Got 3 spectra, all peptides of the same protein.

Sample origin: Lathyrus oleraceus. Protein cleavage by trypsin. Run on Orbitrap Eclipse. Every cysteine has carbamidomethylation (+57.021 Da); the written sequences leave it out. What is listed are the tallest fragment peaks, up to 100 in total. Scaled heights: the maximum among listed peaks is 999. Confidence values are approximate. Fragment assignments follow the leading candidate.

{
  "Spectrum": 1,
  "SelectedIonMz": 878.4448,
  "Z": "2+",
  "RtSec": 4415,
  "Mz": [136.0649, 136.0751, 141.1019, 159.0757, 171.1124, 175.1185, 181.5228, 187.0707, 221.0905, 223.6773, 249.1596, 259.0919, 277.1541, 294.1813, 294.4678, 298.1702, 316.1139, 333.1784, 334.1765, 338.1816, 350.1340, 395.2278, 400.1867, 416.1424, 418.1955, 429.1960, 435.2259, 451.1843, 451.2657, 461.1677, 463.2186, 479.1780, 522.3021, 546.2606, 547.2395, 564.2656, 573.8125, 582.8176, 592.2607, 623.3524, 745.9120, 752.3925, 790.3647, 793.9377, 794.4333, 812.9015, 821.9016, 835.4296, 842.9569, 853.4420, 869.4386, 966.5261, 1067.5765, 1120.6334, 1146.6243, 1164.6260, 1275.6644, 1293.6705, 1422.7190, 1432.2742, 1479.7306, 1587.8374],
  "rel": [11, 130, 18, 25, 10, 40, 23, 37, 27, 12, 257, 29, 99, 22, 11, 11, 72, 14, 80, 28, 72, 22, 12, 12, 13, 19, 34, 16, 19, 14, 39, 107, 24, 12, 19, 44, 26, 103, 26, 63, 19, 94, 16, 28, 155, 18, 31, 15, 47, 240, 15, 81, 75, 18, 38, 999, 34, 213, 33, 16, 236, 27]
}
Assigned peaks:
136.0751	imm. Y
159.0757	GE-CO internal
175.1185	y1
187.0707	GE internal
221.0905	YG internal
249.1596	a2
259.0919	EE internal
277.1541	b2
316.1139	GEE internal
334.1765	b3
338.1816	y2
350.1340	YGE internal
435.2259	a4
451.2657	y3
463.2186	b4
479.1780	YGEE internal
522.3021	y4
564.2656	a5
573.8125	y10-H2O++
582.8176	y10++
592.2607	b5
623.3524	y5
752.3925	y6
790.3647	b7
812.9015	y14-H2O++
821.9016	y14++
835.4296	y7-H2O
853.4420	y7
869.4386	prec-H2O++
966.5261	y8
1067.5765	y9
1146.6243	y10-H2O
1164.6260	y10
1275.6644	y11-H2O
1293.6705	y11
1422.7190	y12
1479.7306	y13
Peptide candidates: {"IYGEEPTLTETALYR": "99%"}

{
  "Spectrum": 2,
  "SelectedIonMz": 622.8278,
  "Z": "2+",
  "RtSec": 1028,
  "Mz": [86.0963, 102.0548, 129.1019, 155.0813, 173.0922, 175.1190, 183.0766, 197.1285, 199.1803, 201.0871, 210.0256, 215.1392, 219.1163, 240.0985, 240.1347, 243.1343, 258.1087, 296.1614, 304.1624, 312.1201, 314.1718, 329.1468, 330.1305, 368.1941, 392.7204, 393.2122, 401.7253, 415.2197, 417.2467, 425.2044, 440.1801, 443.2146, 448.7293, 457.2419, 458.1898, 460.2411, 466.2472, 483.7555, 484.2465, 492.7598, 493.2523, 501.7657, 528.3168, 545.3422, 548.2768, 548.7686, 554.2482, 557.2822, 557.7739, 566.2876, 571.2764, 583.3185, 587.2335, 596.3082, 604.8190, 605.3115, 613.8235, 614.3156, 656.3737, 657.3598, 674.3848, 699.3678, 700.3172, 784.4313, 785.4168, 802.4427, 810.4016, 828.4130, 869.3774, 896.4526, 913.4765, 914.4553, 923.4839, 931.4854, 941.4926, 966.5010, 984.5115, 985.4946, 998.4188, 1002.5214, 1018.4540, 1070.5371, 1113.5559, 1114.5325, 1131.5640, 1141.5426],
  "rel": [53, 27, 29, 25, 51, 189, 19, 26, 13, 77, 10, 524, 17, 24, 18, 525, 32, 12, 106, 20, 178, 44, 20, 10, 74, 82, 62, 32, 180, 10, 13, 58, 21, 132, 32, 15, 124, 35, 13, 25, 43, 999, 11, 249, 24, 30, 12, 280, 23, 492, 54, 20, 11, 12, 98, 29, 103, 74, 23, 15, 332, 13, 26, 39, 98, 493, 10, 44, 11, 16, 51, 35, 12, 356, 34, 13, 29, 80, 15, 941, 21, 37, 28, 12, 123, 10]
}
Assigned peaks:
86.0963	imm. L/I
102.0548	imm. E
173.0922	EA-CO internal
175.1190	y1
183.0766	EA-H2O internal
201.0871	EA internal
215.1392	a2
240.0985	EQ-H2O internal
243.1343	b2
258.1087	EQ internal
296.1614	b3-H2O
304.1624	y2
312.1201	EAE-H2O internal
314.1718	b3
329.1468	AEQ internal
330.1305	EAE internal
392.7204	y6-H2O++
393.2122	y6-NH3++
401.7253	y6++
415.2197	a4
417.2467	y3
425.2044	b4-H2O
443.2146	b4
457.2419	y7-H2O++
458.1898	EAEQ internal
466.2472	y7++
492.7598	y8-H2O++
493.2523	y8-NH3++
501.7657	y8++
528.3168	y4-NH3
545.3422	y4
554.2482	b5-NH3
557.2822	y9-H2O++
557.7739	y9-NH3++
566.2876	y9++
571.2764	b5
613.8235	prec-H2O++
614.3156	prec-NH3++
656.3737	y5-H2O
657.3598	y5-NH3
674.3848	y5
700.3172	b6
784.4313	y6-H2O
785.4168	y6-NH3
802.4427	y6
810.4016	b7-H2O
828.4130	b7
913.4765	y7-H2O
914.4553	y7-NH3
923.4839	b8-H2O
931.4854	y7
941.4926	b8
984.5115	y8-H2O
985.4946	y8-NH3
1002.5214	y8
1070.5371	b9
1113.5559	y9-H2O
1114.5325	y9-NH3
1131.5640	y9
Peptide candidates: {"LEAEQEKLER": "99%"}

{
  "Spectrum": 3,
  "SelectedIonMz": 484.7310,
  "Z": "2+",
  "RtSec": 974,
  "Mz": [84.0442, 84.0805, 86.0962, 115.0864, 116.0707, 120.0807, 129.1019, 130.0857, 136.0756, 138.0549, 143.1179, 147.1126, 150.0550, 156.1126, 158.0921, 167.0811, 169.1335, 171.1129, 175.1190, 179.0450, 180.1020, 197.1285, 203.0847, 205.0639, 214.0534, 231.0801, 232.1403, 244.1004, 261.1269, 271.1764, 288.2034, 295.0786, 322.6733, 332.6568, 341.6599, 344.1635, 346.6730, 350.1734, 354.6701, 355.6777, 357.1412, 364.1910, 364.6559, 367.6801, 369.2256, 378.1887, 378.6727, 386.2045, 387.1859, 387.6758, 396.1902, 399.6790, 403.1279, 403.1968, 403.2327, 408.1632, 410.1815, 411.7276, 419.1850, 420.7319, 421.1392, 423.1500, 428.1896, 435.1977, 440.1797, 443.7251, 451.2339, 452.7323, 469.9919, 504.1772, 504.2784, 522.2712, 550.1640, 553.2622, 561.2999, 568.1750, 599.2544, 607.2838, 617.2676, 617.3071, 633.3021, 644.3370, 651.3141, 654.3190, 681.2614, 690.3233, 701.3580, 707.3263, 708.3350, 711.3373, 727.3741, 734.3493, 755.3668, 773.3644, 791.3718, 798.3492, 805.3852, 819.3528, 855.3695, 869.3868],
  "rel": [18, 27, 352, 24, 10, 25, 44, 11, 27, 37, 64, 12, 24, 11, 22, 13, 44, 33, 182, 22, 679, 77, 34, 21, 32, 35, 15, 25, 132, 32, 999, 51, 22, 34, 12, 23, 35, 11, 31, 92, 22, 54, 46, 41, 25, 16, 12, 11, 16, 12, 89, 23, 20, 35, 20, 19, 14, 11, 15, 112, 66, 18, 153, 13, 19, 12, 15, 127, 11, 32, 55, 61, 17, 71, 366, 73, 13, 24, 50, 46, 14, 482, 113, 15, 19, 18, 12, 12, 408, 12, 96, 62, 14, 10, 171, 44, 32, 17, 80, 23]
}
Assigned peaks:
86.0962	imm. L/I
158.0921	y1-NH3
175.1190	y1
197.1285	b2-CH4SO
205.0639	M[+15.9949]G internal
261.1269	b2
271.1764	y2-NH3
288.2034	y2
295.0786	M[+15.9949]M[+15.9949] internal
322.6733	y6-CH4SO++
344.1635	b3-CH4SO
354.6701	y6++
386.2045	y3-NH3
387.1859	GTDI internal
396.1902	y7-CH4SO++
403.2327	y3
408.1632	b3
419.1850	y7-H2O++
421.1392	M[+15.9949]GTD internal
428.1896	y7++
452.7323	prec-CH4SO++
504.2784	y4
561.2999	y5
644.3370	y6-CH4SO
681.2614	b6
690.3233	y6-H2O
708.3350	y6
791.3718	y7-CH4SO
855.3695	y7
Peptide candidates: {"IM[+15.9949]M[+15.9949]GTDIR": "99%"}

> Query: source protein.
Protein PLASTID TRANSCRIPTIONALLY ACTIVE 12 (KIW84_015143, A0A9D5H068, Pisum sativum).

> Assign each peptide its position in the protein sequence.
IYGEEPTLTETALYR (261-275), LEAEQEKLER (286-295), IMMGTDIR (347-354).

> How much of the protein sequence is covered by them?
In residues: 33 of 536, or 6%.